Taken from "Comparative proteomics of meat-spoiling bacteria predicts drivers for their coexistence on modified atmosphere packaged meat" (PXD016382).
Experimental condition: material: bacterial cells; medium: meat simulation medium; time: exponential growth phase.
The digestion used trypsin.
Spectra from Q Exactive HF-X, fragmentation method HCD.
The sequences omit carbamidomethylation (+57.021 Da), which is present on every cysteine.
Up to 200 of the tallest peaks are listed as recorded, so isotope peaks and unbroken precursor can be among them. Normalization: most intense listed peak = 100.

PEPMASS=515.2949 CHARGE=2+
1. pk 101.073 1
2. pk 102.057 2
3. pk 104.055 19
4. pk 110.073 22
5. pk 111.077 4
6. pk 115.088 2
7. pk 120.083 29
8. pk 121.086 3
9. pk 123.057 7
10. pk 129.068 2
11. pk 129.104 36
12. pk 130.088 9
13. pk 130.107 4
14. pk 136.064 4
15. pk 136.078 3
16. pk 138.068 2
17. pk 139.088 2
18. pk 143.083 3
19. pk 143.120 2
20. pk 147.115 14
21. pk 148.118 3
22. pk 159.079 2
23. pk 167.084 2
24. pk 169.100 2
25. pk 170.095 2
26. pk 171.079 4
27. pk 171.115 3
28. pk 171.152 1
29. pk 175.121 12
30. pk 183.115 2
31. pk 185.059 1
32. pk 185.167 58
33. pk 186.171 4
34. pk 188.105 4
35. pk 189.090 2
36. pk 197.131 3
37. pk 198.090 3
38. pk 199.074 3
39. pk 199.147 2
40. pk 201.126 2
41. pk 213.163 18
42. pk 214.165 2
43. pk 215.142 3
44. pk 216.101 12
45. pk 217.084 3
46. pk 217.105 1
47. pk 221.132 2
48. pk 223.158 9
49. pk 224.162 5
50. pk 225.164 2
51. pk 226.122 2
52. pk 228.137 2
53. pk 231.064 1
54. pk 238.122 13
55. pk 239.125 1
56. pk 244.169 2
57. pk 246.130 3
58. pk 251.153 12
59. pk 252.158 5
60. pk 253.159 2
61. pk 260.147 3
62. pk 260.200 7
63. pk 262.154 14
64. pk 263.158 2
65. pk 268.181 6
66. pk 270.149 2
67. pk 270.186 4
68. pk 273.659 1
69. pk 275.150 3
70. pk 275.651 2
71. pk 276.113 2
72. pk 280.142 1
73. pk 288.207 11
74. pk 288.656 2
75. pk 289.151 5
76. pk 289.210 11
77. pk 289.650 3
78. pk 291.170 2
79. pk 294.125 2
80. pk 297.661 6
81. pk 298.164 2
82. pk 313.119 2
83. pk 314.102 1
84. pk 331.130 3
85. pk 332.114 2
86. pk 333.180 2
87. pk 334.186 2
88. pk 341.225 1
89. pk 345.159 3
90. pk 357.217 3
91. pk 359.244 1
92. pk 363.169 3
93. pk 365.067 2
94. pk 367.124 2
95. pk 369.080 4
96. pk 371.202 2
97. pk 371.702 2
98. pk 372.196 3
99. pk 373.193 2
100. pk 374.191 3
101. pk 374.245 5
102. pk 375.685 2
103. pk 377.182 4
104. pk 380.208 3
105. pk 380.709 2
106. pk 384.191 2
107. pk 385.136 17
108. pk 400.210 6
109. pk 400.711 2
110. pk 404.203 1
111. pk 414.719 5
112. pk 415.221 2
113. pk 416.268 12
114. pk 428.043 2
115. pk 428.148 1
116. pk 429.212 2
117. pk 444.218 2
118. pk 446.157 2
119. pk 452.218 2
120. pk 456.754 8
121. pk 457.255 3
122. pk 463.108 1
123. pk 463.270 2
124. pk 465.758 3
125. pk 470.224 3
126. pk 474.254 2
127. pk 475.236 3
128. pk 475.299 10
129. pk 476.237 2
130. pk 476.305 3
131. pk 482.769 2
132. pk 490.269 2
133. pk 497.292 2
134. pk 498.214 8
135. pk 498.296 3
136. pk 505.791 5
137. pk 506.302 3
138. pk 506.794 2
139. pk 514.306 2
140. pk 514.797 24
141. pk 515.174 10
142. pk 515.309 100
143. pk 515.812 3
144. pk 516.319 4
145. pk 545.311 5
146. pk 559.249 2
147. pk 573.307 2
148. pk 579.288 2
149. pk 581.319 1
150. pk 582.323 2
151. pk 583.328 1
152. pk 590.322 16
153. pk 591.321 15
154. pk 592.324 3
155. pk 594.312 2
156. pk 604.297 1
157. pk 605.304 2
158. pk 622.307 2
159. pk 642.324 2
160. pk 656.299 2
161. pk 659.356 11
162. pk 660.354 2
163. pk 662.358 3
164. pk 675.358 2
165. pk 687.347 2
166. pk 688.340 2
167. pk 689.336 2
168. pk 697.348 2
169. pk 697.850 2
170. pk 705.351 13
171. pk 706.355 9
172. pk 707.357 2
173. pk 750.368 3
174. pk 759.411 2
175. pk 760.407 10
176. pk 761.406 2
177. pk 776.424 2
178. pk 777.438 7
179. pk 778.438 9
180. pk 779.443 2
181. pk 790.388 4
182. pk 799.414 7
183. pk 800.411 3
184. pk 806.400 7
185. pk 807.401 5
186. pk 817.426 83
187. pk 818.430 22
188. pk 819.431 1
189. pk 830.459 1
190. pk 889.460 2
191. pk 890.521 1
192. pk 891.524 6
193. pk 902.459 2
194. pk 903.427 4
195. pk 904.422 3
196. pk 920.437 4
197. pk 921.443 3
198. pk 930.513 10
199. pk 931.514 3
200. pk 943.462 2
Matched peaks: 175.121 y(1) +R, 288.207 y(2) +I, 359.244 y(3) +A, 416.268 y(4) +G, 545.311 y(5) +E, 659.356 y(6) +N, 760.407 y(7) +T, 817.426 y(8) +G, 930.513 y(9) +L, 465.758 y(9)(2+), 213.163 b(2) +VL, 270.186 b(3) +G, 642.324 y(6)-17, 371.702 y(7)-18(2+), 372.196 y(7)-17(2+), 799.414 y(8)-18, 400.210 y(8)-18(2+), 456.754 y(9)-18(2+), 185.167 a(2), 102.057 E immonium, 186.171 a(2) iso1, 214.165 b(2) iso1, 400.711 y(8)-18(2+) iso1, 457.255 y(9)-18(2+) iso1, 660.354 y(6) iso1, 761.406 y(7) iso1, 800.411 y(8)-18 iso1, 818.430 y(8) iso1, 819.431 y(8) iso2, 931.514 y(9) iso1
Top hit: VLGTNEGAIR (confidence 99%)
Modified residues: none
Precursor error: +13.4 ppm
Explained intensity: 28%
Backbone bonds with an ion: 9 of 9
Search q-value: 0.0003
Stretches of unproven order: none
Looks chimeric with: AAVDSLACPK (2+), giving 143.083 b(2), 147.115 y(1), 244.169 y(2), 404.203 y(3), 444.218 b(5), 475.236 y(4), 675.358 y(6), 790.388 y(7), 889.460 y(8)